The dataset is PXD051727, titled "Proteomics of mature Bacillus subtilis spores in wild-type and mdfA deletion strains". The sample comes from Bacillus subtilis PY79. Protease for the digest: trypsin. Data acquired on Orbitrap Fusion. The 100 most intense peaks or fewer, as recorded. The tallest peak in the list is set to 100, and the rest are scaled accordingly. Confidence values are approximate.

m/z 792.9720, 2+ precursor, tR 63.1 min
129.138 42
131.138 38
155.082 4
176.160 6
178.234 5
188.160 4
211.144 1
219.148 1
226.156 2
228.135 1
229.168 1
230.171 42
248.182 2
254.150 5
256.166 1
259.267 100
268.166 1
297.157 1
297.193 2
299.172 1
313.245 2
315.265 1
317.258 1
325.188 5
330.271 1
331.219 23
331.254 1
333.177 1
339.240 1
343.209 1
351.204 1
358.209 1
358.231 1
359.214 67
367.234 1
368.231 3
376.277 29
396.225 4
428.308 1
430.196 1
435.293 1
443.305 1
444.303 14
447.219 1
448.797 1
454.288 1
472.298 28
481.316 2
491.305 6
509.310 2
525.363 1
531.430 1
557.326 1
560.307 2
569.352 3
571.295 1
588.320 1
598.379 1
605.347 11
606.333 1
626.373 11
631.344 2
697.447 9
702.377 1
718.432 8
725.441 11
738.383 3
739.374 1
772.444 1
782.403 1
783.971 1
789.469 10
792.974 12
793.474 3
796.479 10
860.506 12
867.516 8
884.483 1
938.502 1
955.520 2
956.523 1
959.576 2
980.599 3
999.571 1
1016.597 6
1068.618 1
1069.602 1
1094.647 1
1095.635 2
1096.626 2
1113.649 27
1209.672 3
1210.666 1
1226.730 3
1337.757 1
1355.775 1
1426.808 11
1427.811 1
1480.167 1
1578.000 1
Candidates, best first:
1. [TMT6plex]-ELPGVAALNDK[TMT6plex] [99%]
PTMs: a TMT 6/10/11-plex tag on the N-terminus and a TMT 6/10/11-plex tag on K11 | Calculated mass: 1583.9289 Da | Precursor mass error: +0.4 ppm | Matched intensity: 73% | Bonds covered: 10 of 10 | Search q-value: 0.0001 | Neutral mass: 1583.929 Da | Order not shown by the fragments: none
Fragment ions: 376.277 y1; 491.305 y2; 605.347 y3; 718.432 y4; 789.469 y5; 860.506 y6; 959.576 y7; 1016.597 y8; 1113.649 y9; 557.326 y9++; 1226.730 y10; 359.214 b1; 472.298 b2; 569.352 b3; 626.373 b4; 725.441 b5; 796.479 b6; 867.516 b7; 980.599 b8; 1094.647 b9; 1209.672 b10; 588.320 y3-NH3; 772.444 y5-NH3; 999.571 y8-NH3; 1095.635 y9-H2O; 1096.626 y9-NH3; 454.288 b2-H2O; 331.219 a1; 444.303 a2; 598.379 a4; 697.447 a5; 783.971 p-H2O++; 792.974 p++; 155.082 internal PG; 211.144 internal LP; 228.135 internal LN; 254.150 internal PGV; 256.166 internal AAL; 268.166 internal LPG; 299.172 internal ALN; 325.188 internal PGVA; 367.234 internal LPGV; 396.225 internal PGVAA; 509.310 internal PGVAAL; 230.171 cleaved tag; 129.138 tag reporter; 131.138 tag reporter; 793.474 p++ isotope; 1210.666 b10 isotope